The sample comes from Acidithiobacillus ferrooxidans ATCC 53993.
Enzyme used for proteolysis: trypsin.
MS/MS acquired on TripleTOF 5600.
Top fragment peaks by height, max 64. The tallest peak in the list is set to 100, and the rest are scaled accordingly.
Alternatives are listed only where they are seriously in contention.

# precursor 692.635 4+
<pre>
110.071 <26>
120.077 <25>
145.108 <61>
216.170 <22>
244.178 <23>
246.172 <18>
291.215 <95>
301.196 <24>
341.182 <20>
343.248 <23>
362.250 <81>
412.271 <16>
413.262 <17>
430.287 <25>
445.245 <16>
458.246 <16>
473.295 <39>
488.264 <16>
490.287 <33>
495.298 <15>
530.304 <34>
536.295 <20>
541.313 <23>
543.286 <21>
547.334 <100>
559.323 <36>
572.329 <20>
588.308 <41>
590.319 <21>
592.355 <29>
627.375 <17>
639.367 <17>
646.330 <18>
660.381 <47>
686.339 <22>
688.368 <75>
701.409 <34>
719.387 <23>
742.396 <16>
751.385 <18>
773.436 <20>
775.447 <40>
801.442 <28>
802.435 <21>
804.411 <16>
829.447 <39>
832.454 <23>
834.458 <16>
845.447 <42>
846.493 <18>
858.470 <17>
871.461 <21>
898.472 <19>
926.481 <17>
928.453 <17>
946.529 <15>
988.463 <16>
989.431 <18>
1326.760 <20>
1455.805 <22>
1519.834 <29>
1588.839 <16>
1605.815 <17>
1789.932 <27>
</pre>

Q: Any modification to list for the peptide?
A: Yes, this peptide has an iTRAQ 4-plex tag on the N-terminus, oxidation on M8, an iTRAQ 4-plex tag on K9 and an iTRAQ 4-plex tag on K22.

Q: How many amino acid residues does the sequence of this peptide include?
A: Its length is 22 residues.

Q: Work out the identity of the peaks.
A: y1 291.215 | y2 362.250 | y4 547.334 | y6 775.447 | y7 846.493 | b1 244.178 | b2 343.248 | b3 430.287 | b4 559.323 | b5 688.368 | b6 801.442 | b7 858.470 | b9++ 639.367 | b11 1519.834 | y4-NH3 530.304 | y7-NH3 829.447 | y10-H2O++ 572.329 | y15-H2O++ 946.529 | b3-H2O 412.271 | b4-H2O 541.313 | b12-H2O 1588.839 | b13-H2O++ 845.447

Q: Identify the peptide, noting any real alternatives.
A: [iTRAQ4plex]-VVSEEIGM[Oxidation]K[iTRAQ4plex]LESTTLADLGQAK[iTRAQ4plex]
P(correct): 99%

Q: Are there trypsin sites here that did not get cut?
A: 1; cleavage was missed after K9.

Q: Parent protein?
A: Chaperonin GroEL (groEL, B5EN19), residues 300 to 321.